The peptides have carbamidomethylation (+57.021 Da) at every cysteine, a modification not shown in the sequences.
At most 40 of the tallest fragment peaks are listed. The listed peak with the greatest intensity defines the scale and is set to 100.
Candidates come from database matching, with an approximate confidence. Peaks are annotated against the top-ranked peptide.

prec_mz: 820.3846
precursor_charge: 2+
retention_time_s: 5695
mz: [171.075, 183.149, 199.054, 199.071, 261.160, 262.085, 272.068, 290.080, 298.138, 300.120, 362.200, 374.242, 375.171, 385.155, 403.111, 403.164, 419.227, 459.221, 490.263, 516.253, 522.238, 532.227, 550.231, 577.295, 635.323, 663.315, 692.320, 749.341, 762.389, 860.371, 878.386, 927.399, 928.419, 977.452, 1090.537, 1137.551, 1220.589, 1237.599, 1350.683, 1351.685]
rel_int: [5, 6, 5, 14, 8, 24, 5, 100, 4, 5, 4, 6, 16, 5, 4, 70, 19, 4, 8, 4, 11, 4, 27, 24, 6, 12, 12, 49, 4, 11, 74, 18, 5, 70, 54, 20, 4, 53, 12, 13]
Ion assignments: 362.20 -> y4+ | 419.23 -> y5+ +G | 490.26 -> y6+ +A | 577.30 -> y7+ +S | 692.32 -> y8+ +D | 749.34 -> y9+ +G | 375.17 -> y9++ | 878.39 -> y10+ +E | 977.45 -> y11+ +V | 1090.54 -> y12+ +L | 1237.60 -> y13+ +F | 1350.68 -> y14+ +I | 290.08 -> b2+ +CE | 403.16 -> b3+ +I | 550.23 -> b4+ +F | 663.32 -> b5+ +L | 762.39 -> b6+ +V | 860.37 -> y10-H2O+ | 1220.59 -> y13-NH3+ | 272.07 -> b2-H2O+ | 385.16 -> b3-H2O+ | 532.23 -> b4-H2O+ | 262.09 -> a2+ | 522.24 -> a4+ | 635.32 -> a5+ | 261.16 -> internal-IF | 374.24 -> internal-IFL | 1351.69 -> y14+ 13C
Sequence: CEIFLVEGDSAGGSAK, probable; CELFLVEGDSAGGSAK, unlikely
Modifications: only the fixed ones; Elemental formula: C69H110N18O26S; Calculated mass: 1638.7559 Da; Error: -0.8 ppm; Share of listed intensity explained: 88%; Cleavages seen: 11 of 15; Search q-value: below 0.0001

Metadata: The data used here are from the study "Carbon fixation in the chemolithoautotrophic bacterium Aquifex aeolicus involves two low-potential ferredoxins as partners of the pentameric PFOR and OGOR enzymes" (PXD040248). This one is from Aquifex aeolicus. Sample details: strain: VF5; material: cells; medium: SME mineral medium with H2/CO2 and thiosulfate; time: late exponential phase; extract: soluble fraction. Digestion enzyme: trypsin. MS2 spectra: HCD, acquired on Q Exactive.